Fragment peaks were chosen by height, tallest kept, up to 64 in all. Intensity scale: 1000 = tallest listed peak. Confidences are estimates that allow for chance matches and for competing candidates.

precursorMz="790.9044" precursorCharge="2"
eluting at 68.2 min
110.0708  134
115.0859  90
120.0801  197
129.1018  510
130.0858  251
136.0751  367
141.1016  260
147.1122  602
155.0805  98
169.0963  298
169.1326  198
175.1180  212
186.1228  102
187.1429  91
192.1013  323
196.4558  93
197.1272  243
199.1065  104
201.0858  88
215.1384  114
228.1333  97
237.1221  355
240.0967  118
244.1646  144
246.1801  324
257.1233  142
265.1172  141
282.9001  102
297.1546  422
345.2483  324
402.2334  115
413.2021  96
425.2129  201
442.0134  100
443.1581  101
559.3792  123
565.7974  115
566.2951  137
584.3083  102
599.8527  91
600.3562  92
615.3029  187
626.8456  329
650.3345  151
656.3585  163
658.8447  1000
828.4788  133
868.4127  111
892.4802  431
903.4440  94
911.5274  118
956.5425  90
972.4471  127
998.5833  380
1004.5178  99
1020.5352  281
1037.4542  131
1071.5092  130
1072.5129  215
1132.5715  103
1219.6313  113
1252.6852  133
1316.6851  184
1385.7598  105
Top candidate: YTPAQQGEM[Oxidation]TIVVK - confident
PTMs: oxidation on M9
Molecular formula: C69H113N17O23S
Calculated monoisotopic mass: 1579.7916 Da
Matched intensity: 53%
Cleavages seen: 8 of 13
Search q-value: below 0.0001
Protein: Filamin B (FLNB, A0A671XTP3)
Order not fixed by the main ion series: Y1-T2, A4-Q5, G7-M9, T10-I11
Peaks accounted for: y1-H2O 129.10 | y1-NH3 130.09 | immonium Y 136.08 | y1 147.11 | a2 237.12 | y2 246.18 | b2 265.12 | internal PAQ 297.15 | y3 345.25 | internal PAQQ 425.21 | y5 559.38 | y10-H2O 2+ 565.80 | y10-H2O 2+ isotope 566.30 | y12-CH4SO 2+ 626.85 | y12-NH3 2+ 650.33 | y12 2+ 658.84 | y8-CH4SO 828.48 | y8 892.48 | y9-CH4SO 956.54 | y9 1020.54 | y11 1219.63 | y12-CH4SO 1252.69 | y12 1316.69

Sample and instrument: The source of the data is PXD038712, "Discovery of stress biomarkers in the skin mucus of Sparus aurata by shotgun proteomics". Organism(s): Sparus aurata. Conditions of this sample: material: skin mucus; treatment: hypoxia. The sample was digested using trypsin. Source instrument: Q Exactive.